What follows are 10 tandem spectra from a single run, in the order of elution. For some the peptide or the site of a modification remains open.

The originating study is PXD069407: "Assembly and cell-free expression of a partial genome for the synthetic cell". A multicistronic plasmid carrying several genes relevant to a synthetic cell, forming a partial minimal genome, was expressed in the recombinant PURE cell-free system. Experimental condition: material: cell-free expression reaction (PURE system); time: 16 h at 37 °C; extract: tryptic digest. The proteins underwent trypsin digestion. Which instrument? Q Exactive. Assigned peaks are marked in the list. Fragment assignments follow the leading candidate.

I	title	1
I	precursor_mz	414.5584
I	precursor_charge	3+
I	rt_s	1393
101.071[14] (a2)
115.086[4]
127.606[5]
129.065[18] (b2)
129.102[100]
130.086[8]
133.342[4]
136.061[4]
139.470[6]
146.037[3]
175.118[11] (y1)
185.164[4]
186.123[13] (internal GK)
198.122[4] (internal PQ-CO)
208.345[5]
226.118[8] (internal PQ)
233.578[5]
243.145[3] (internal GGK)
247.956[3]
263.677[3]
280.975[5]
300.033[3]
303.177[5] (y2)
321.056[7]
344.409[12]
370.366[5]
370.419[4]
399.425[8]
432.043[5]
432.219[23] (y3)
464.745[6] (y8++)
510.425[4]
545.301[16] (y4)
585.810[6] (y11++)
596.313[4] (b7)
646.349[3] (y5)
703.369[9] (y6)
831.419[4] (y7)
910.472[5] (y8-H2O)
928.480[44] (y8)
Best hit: AGGKPQGTIEQR [high, 99%]
Formula: C51H88N18O18; Peptide ends: one end was not made by the enzyme; Stretches of unproven order: G3-K4

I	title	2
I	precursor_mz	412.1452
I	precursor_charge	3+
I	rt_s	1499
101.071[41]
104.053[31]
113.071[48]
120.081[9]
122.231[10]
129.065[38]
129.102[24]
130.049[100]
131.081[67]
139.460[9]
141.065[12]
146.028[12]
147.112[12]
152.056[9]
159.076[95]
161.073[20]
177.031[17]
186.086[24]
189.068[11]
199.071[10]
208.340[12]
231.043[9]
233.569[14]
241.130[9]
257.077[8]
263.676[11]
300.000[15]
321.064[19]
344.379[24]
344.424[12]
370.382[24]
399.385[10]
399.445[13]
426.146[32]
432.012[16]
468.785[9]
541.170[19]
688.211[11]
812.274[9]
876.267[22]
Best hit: unassigned

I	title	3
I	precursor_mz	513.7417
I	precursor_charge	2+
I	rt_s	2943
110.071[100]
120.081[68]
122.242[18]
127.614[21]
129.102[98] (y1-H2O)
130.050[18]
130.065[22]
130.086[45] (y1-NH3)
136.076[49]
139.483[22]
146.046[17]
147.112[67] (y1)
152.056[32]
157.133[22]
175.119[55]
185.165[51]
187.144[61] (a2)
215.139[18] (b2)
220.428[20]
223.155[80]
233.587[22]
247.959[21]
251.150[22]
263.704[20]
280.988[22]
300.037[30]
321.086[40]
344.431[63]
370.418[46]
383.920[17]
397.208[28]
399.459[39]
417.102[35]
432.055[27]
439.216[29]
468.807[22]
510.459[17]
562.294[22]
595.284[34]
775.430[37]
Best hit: TLNDAVEVK with a calcium ion in place of two protons (+37.947 Da); the site is not settled [very low, 35%]; alternatively other [medium, 65%]

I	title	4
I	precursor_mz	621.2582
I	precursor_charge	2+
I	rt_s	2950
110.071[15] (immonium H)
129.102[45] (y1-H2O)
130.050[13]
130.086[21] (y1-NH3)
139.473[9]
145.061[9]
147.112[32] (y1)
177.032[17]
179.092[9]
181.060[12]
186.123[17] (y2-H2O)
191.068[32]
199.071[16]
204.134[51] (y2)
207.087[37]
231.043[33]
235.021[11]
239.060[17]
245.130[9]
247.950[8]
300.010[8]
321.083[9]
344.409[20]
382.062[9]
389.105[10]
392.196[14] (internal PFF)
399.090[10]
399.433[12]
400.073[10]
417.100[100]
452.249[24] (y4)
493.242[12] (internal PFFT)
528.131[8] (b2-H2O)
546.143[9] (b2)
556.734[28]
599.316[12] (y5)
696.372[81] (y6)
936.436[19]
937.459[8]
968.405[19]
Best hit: C[+305.0682]HPFFTGK [fairly high, 85%]; alternatively other [very low, 15%]
Formula: C54H76N14O16S2; Stretches of unproven order: C1-H2, F5-T6

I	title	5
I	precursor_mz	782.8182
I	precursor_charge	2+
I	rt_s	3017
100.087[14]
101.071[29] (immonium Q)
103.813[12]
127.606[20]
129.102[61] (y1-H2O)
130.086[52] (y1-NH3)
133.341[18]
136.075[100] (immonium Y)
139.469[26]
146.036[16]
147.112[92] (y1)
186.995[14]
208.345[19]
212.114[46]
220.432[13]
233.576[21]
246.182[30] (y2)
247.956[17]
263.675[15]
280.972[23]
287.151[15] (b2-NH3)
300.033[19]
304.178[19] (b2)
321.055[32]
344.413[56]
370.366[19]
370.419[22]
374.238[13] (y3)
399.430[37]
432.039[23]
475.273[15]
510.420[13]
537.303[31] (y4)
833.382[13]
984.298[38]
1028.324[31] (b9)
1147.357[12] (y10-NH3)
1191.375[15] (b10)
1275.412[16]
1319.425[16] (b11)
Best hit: FRPGTDEGDYQVK plus an iron(III) ion in place of three protons (+52.911 Da), site not determined [low, 40%]; alternatively other [low, 60%]

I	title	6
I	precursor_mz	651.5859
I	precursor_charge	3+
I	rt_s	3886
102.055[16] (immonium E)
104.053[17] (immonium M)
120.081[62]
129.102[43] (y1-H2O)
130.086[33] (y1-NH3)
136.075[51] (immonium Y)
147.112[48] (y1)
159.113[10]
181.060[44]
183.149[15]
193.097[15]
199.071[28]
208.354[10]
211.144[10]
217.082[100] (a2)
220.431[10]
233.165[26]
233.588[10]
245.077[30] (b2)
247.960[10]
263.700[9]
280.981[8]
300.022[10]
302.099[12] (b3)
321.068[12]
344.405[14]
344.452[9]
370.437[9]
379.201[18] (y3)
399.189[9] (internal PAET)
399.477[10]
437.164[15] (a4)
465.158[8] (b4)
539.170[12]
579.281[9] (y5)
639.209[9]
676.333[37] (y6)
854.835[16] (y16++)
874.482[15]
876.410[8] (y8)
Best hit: DEGYISDSGDAEPAETMK and a calcium ion in place of two protons (+37.947 Da), position not fixed by the fragments [low, 40%]; alternatively other [low, 60%]

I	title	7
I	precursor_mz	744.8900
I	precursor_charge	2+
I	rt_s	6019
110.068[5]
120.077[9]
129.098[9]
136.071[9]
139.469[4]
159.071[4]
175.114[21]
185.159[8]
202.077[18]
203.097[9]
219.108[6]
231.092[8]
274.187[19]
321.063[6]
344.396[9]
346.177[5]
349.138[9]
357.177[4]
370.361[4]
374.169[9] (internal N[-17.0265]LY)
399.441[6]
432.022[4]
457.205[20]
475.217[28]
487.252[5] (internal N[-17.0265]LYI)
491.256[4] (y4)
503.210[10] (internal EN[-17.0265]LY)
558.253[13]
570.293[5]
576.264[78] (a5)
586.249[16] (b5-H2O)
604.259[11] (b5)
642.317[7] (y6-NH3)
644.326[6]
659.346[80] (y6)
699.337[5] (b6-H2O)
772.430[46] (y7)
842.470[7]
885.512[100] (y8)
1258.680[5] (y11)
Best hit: TEN[-17.0265]LYILPASQTR [low, 40%]; alternatively other [low, 60%]

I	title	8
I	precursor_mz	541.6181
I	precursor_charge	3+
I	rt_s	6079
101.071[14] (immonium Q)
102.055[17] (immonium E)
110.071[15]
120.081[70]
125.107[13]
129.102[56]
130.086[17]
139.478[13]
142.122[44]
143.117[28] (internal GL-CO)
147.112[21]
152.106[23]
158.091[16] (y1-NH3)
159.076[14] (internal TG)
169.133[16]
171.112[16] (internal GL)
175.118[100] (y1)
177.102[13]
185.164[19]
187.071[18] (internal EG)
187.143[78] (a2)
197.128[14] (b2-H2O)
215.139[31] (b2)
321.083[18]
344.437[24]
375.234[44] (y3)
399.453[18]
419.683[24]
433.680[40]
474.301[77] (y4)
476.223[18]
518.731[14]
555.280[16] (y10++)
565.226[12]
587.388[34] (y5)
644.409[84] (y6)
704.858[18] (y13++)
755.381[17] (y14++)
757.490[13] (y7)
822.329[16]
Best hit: LTGLEGEQLGIVSLR + a calcium ion in place of two protons (+37.947 Da) (site open) [fairly high, 90%]

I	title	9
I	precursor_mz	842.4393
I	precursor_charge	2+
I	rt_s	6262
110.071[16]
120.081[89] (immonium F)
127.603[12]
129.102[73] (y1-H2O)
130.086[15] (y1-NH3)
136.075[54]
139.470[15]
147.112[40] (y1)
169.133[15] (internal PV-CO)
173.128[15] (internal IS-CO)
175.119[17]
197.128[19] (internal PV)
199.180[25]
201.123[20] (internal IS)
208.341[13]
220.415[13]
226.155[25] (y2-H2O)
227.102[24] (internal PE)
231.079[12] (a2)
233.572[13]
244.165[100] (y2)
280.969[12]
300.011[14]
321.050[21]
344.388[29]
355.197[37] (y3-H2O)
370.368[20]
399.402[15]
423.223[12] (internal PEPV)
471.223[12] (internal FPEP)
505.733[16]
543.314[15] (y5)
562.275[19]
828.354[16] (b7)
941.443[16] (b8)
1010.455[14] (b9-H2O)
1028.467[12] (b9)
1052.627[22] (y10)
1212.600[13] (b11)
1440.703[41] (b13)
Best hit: M[+15.9949]E[-18.0106]FPEPVISIAVEPK [very low, 35%]; alternatively M[+15.9949]EFPE[-18.0106]PVISIAVEPK [very low, 35%]; alternatively ME[-18.0106]FP[+15.9949]EPVISIAVEPK [very low, 15%]
Localization is not certain.

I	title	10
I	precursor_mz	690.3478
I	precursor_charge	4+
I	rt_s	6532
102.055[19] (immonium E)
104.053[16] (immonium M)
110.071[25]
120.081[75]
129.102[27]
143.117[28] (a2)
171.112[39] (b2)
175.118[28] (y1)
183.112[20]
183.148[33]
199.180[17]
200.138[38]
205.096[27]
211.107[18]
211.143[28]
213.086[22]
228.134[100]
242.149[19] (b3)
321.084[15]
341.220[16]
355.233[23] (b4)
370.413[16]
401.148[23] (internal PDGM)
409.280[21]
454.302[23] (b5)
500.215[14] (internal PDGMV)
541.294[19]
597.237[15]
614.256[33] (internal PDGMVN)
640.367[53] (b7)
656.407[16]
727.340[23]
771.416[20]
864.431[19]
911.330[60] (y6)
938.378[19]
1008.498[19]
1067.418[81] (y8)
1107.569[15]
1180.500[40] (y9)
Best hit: VAALVGEVLPDGMVNIIGVGSC[+305.0682]PSR [very low, 35%]; alternatively other [medium, 65%]